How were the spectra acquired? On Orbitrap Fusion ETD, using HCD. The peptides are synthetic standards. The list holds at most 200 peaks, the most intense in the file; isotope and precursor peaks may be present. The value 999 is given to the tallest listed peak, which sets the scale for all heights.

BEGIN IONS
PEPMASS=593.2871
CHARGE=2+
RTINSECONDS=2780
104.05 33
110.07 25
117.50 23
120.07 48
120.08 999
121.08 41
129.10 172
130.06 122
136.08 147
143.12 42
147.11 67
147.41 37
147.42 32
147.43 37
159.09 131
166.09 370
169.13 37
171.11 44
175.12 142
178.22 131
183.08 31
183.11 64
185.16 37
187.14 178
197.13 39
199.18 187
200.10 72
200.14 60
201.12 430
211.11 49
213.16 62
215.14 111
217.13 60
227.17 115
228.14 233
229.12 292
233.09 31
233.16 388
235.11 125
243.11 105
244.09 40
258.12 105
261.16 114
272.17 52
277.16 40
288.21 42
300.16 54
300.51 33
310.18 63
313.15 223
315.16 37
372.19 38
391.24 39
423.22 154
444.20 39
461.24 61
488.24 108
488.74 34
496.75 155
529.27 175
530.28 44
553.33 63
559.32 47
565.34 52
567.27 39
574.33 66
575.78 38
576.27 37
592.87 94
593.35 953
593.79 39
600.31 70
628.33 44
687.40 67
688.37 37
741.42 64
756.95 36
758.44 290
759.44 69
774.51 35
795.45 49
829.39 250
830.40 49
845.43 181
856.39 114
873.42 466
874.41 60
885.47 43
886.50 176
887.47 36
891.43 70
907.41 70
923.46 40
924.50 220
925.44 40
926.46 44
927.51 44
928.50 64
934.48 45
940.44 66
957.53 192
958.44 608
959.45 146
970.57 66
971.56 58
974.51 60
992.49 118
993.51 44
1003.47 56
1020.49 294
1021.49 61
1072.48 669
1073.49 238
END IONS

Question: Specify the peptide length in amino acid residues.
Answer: Its length is 9 residues.

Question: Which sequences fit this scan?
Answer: INESRSWFF
How sure: 99%

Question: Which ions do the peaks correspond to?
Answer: imm. F (120.08), imm. F 13C (121.08), imm. W (159.09), y1 (166.09), a2 (200.14), b2-NH3 (211.11), b2 (228.14), y2 (313.15), b4 (444.20), b5 (600.31), y6 (829.39), y6 13C (830.40), a7 (845.43), b7-NH3 (856.39), b7 (873.42), b7 13C (874.41), y7-H2O (940.44), y7 (958.44), y7 13C (959.45), a8 (992.49), a8 13C (993.51), b8-NH3 (1003.47), b8 (1020.49), b8 13C (1021.49), y8 (1072.48), y8 13C (1073.49)

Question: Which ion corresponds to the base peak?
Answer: m/z 120.08 is identified as imm. F, representing the immonium ion of phenylalanine.

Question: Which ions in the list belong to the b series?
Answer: b2, b4, b5, b7 and b8.

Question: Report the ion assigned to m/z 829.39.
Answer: m/z 829.39 is assigned as y6, that is, the last 6 residues (SRSWFF), charge 1+.

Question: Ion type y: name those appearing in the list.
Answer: y1, y2, y6, y7 and y8.